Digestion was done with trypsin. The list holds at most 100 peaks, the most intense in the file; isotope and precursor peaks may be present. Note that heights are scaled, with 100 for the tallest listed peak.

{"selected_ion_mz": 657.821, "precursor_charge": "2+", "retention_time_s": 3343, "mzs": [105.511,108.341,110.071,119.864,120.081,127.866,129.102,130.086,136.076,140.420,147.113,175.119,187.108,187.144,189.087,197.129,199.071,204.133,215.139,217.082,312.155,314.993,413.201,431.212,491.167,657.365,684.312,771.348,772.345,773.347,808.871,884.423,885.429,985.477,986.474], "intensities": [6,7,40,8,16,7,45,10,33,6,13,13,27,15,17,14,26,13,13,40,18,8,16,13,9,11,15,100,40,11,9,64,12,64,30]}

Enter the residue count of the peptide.
11 residues long.

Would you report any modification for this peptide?
No, there is none to report.

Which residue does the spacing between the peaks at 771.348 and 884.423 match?
The two peaks differ by 113.075; this matches leucine or isoleucine (L/I), residue mass 113.084.

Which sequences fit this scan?
DTLTLSYNMTR (0.99)

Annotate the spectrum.
175.119 -> y1 | 684.312 -> y5 | 771.348 -> y6 | 884.423 -> y7 | 985.477 -> y8 | 217.082 -> b2 | 431.212 -> b4 | 199.071 -> b2-H2O | 312.155 -> b3-H2O | 413.201 -> b4-H2O | 189.087 -> a2 | 187.144 -> int(TL-CO) | 197.129 -> int(TL-H2O) | 215.139 -> int(TL) | 136.076 -> immonium Y | 772.345 -> y6 13C | 773.347 -> y6 13C2 | 885.429 -> y7 13C | 986.474 -> y8 13C